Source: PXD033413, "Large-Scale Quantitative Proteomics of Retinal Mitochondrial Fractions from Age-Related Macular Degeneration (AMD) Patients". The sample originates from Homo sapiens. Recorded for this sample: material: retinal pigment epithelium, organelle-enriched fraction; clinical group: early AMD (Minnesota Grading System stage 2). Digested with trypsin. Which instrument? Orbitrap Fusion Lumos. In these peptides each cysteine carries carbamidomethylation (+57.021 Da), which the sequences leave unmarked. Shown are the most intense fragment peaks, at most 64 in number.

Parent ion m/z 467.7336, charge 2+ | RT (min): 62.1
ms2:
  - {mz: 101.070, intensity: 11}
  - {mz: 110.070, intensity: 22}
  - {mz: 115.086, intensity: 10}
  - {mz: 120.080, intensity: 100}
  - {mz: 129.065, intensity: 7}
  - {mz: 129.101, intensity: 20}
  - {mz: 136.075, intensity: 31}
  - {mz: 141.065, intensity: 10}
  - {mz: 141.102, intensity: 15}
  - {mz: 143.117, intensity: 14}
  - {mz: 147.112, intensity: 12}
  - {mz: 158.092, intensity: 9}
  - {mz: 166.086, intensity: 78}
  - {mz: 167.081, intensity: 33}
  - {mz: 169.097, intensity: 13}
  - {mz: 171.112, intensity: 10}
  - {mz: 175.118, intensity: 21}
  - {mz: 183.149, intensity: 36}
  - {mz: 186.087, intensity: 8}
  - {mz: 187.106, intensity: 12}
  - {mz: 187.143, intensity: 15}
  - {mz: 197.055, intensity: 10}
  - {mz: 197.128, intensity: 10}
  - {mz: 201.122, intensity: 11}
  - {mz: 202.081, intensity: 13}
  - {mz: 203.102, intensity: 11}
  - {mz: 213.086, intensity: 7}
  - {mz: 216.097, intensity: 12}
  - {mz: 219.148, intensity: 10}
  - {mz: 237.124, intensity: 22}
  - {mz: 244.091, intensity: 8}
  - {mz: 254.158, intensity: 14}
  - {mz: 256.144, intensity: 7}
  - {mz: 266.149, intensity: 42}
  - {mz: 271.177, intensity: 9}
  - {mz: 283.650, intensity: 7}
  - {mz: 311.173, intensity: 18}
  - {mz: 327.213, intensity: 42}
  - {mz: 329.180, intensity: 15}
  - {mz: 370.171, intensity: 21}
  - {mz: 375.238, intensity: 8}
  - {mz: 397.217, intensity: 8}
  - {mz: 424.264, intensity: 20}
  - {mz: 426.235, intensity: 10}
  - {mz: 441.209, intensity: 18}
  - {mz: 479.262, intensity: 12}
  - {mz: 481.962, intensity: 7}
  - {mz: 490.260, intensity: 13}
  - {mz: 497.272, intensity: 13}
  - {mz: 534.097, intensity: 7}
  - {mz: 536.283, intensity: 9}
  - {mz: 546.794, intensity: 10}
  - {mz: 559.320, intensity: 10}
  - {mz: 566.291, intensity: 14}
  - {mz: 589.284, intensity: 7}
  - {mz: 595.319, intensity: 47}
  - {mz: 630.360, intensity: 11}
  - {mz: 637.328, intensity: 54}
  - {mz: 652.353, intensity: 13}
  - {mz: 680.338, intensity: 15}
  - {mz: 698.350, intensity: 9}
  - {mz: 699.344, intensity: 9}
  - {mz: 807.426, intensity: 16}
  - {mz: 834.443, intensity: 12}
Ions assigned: 166.086 [y1 +F]; 237.124 [y2 +A]; 216.097 [b2 +QS]; 329.180 [b3 +L]; 426.235 [b4 +P]; 497.272 [b5 +A]; 698.350 [b7 +SN]; 311.173 [b3-18]; 479.262 [b5-18]; 566.291 [b6-18]; 680.338 [b7-18]; 101.070 [a1]; 370.171 [internal-PASN]; 441.209 [internal-PASNA]; 120.080 [imm F]
Top candidate: QSLPASNAF
Assignment confidence: 0.99
Mods: none
Chemical formula: C41H63N11O14
Calculated monoisotopic mass: 933.4556 Da
Mass error: -3.2 ppm
Intensity explained: 33%
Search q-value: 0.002
Residues whose order the peaks leave open: Q1-S2, S6-N7